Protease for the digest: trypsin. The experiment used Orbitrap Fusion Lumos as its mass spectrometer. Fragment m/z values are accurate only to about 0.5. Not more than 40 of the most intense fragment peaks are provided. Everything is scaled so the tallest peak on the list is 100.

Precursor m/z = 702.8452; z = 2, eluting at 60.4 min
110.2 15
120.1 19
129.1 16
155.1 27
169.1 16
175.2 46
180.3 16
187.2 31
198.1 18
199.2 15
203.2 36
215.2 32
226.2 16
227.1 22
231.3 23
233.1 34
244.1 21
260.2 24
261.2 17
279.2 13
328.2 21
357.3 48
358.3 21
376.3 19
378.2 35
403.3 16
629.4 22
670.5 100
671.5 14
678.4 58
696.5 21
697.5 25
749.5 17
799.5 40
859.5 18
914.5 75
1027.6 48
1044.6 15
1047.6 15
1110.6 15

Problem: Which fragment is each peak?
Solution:
ion	m/z
y1+	175.2
y3+	403.3
y6+	670.5
y7+	799.5
y8+	914.5
y9+	1027.6
b2+	231.3
b3+	378.2
a2+	203.2
y6+ M+1	671.5

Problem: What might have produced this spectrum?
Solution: VMM[+15.9949]IDEPAVLDR [very strong]

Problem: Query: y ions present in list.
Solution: y1, y3, y6, y7, y8 and y9.

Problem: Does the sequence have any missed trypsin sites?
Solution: No, none.